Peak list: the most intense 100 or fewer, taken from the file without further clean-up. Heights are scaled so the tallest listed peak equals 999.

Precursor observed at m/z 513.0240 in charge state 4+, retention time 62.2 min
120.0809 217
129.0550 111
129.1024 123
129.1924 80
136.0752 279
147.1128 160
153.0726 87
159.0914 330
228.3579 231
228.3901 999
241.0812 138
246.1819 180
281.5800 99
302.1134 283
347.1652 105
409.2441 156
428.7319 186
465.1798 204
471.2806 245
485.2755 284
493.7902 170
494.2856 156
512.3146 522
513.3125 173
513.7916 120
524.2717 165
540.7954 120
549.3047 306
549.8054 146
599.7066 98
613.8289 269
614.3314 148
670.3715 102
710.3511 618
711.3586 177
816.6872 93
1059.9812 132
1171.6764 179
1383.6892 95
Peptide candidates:
* IKRNEQSLQEIWDYVK [0.99]
Modifications: none | Molecular formula: C92H145N25O28 | Matched intensity: 52% | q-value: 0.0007 | Protein: LINE-1 retrotransposable element ORF1 protein (L1RE1, Q9UN81) | Position in protein: 139-154 | Species: Homo sapiens | Precursor neutral mass: 2048.067 Da | Order not shown by the fragments: I1-S7
Identified fragments:
- 147.11: y1
- 246.18: y2
- 409.24: y3
- 524.27: y4
- 710.35: y5
- 428.73: b7²⁺
- 485.28: b8²⁺
- 549.30: b9²⁺
- 613.83: b10²⁺
- 670.37: b11²⁺
- 129.10: y1-H2O
- 347.17: y5-NH3²⁺
- 540.80: b9-NH3²⁺
- 302.11: internal WD
- 465.18: internal WDY
- 136.08: imm. Y
- 159.09: imm. W
- 549.81: b9²⁺ 13C
- 614.33: b10²⁺ 13C
- 711.36: y5 13C

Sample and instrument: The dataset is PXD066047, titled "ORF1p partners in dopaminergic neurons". Organisms in this study: Homo sapiens and Mus musculus. The study identifies protein partners of endogenous LINE-1 ORF1p in differentiated dopaminergic neurons (human LUHMES and mouse MN9D) by immunoprecipitation with ORF1p antibodies versus rabbit IgG control, followed by quantitative LC-MS/MS. Sample details: material: differentiated dopaminergic neurons. Protease used: trypsin. Instrument: Orbitrap Exploris 480, HCD.